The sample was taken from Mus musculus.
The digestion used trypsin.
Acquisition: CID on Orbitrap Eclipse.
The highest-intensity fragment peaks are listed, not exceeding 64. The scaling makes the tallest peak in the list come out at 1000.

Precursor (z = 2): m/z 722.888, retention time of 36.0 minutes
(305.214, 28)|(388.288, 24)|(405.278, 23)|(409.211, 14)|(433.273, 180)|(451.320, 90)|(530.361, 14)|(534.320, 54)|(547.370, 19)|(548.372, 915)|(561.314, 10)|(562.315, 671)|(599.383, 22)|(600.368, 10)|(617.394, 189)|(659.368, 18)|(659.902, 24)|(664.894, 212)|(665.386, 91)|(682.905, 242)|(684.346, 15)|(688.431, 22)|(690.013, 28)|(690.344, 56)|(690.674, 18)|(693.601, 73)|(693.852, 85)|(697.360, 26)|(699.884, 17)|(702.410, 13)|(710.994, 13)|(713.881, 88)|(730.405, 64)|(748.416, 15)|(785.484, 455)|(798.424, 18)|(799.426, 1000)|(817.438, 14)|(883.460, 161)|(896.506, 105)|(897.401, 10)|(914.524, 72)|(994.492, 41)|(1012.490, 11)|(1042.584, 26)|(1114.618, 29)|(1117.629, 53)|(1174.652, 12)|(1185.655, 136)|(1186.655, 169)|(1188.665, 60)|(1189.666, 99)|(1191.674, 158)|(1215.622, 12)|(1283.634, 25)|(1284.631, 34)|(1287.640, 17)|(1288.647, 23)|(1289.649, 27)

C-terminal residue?
Lysine (K)

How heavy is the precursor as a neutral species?
1443.761 Da, which is the difference m/z − 1.00728 multiplied by 2.

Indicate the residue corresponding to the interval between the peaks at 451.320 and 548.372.
The gap amounts to 97.052; the matching residue is proline (P) at residue mass 97.053.

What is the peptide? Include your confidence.
[TMTpro]-QEPAS[Phospho]PK[TMTpro]
Conf.: 99%
Competing matches: none close

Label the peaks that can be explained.
305.214 -> intact tag | 405.278 -> a1 | 433.273 -> b1 | 451.320 -> y1 | 530.361 -> y2-18 | 534.320 -> a2 | 548.372 -> y2 | 562.315 -> b2 | 617.394 -> y3-98 | 659.368 -> b3 | 688.431 -> y4-98 | 697.360 -> y3-18 | 702.410 -> a4 | 713.881 -> p-18^2 | 730.405 -> b4 | 785.484 -> y5-98 | 799.426 -> b5-98 | 883.460 -> y5 | 897.401 -> b5 | 914.524 -> y6-98 | 994.492 -> y6-18